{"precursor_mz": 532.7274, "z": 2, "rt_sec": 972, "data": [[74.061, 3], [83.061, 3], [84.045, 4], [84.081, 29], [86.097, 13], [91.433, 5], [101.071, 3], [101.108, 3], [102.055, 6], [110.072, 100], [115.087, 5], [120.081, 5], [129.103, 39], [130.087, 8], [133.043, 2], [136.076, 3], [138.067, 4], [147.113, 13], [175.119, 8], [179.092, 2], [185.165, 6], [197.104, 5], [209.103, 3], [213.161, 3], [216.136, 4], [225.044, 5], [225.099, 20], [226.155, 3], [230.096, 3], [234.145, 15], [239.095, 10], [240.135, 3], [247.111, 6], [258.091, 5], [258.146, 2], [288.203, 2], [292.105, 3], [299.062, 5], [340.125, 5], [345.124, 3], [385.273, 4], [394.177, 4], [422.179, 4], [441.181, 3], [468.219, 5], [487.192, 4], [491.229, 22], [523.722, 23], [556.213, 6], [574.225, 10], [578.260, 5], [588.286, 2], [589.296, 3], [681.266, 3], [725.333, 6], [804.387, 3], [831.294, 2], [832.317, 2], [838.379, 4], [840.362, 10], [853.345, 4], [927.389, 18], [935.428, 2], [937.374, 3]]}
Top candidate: HSDFSPC(cam)SK, high, 99%
Molecular formula: C44H65N13O16S; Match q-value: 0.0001; Species: Mus musculus
Identified fragments:
ion	m/z
imm(K-NH3)	84.081
imm(K)	101.108
imm(H)	110.072
imm(F)	120.081
y1-H2O	129.103
y1-NH3	130.087
imm(C(cam))	133.043
y1	147.113
a2	197.104
y2-H2O	216.136
b2	225.099
int. PC(cam)-CO	230.096
y2	234.145
int. PC(cam)	258.091
b3	340.125
int. SPC(cam)	345.124
y3	394.177
b4	487.192
y4	491.229
p-H2O²⁺	523.722
b5-H2O	556.213
b5	574.225
y5	578.260
y6	725.333
y7	840.362
y8	927.389

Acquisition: Sample species: Mus musculus. Conditions of this sample: strain: B16F10; material: cells; genotype: stable expression of TurboID-MFN2; extract: streptavidin pull-down of biotinylated proteins. The protease here was trypsin. Acquired on Q Exactive with HCD.